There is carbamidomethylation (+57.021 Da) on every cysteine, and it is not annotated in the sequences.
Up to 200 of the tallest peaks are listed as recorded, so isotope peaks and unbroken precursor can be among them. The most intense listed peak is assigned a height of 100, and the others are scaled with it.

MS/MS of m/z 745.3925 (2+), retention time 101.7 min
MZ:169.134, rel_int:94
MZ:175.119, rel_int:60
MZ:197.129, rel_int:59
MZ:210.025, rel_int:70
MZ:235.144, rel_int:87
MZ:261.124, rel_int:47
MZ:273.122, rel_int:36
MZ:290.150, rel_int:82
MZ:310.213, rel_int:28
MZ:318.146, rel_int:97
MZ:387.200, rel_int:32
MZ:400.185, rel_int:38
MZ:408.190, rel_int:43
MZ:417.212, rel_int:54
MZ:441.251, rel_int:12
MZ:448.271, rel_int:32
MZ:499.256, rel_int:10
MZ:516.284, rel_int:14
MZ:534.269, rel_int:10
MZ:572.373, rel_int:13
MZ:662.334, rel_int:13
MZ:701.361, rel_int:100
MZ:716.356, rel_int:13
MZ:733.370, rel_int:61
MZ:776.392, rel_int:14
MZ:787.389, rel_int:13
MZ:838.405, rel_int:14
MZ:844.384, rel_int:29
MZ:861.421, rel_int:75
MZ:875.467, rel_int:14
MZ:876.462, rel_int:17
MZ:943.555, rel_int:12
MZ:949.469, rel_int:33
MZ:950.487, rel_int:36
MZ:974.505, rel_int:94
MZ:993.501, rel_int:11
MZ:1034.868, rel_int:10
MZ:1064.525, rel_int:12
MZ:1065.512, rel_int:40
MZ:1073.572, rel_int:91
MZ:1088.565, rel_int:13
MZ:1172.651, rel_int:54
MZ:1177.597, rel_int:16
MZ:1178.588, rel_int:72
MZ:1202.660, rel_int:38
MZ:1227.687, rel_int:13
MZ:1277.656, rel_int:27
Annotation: [(175.119, "y1+ +R"), (290.150, "y2+ +D"), (387.200, "y3+ +P"), (534.269, "y4+ +F"), (662.334, "y5+ +Q"), (733.370, "y6+ +A"), (861.421, "y7+ +Q"), (974.505, "y8+ +L"), (1073.572, "y9+ +V"), (1172.651, "y10+ +V"), (318.146, "b2+ +[+26.0157]-QY"), (417.212, "b3+ +V"), (516.284, "b4+ +V"), (273.122, "y2-NH3+"), (844.384, "y7-NH3+"), (400.185, "b3-NH3+"), (499.256, "b4-NH3+")]
Candidates, best first: {"[+26.0157]-QYVVLQAQFPDR": "80%"}

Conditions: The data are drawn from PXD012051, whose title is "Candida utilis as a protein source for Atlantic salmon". organism=Salmo salar. Sample conditions: material: blood plasma. Enzymatic digestion was performed using trypsin. Note that the instrument was Q Exactive.